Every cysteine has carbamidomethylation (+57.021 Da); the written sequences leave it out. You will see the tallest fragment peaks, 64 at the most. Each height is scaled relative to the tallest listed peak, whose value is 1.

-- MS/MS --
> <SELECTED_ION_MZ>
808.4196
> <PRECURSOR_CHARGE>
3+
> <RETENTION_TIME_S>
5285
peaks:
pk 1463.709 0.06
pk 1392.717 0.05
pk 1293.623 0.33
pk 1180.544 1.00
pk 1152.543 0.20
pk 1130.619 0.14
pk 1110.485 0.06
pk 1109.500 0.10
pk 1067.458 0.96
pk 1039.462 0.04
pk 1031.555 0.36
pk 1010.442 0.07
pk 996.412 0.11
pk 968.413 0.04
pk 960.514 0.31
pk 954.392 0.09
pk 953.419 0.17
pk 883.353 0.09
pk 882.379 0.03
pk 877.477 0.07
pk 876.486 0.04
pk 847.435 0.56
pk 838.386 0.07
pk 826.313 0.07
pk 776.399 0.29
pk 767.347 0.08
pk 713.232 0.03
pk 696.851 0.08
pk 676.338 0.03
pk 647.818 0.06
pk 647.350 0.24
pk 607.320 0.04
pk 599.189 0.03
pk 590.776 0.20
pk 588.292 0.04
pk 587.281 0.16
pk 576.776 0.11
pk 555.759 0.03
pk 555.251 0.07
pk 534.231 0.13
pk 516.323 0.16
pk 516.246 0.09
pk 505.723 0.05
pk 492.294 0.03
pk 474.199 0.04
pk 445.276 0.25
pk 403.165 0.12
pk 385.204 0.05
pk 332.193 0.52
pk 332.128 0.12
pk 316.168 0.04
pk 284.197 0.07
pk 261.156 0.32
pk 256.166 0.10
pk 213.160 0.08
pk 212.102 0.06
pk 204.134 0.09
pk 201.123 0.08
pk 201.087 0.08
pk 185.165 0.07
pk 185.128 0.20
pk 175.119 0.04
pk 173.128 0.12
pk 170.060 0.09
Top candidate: ALAVHDCADGGLLVAIAEMALAGGK
Confidence in the match: 50%
Alternatives: ALAVHDCADGGLIVAIAEMALAGGK (50%)
Fragment ions for the first candidate: b2 at 185.13; internal LV-CO at 185.17; internal AE at 201.09; y2 at 204.13; internal LV at 213.16; b3 at 256.17; y3 at 261.16; internal LAV at 284.20; internal MAL at 316.17; internal AEM at 332.13; y4 at 332.19; internal AEMA at 403.17; y5 at 445.28; b5 at 492.29; b10²⁺ at 505.72; b11²⁺ at 534.23; b12²⁺ at 590.78; b6 at 607.32; y7 at 647.35; b14²⁺ at 696.85; b7 at 767.35; y8 at 776.40; b8 at 838.39; y9 at 847.44; b9 at 953.42; y10 at 960.51; b10 at 1010.44; y11 at 1031.56; a11 at 1039.46; b11 at 1067.46; y12 at 1130.62; a12 at 1152.54; b12 at 1180.54; b13 at 1293.62

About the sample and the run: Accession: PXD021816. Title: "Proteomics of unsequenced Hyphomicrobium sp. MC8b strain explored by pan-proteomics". Source organism: Hyphomicrobium sp. MC8b. The sample: strain: MC8b; material: cells; medium: mineral minimal medium; time: exponential phase; genome: PRJEB40967. Protease for the digest: trypsin. Instrument of acquisition: Q Exactive HF.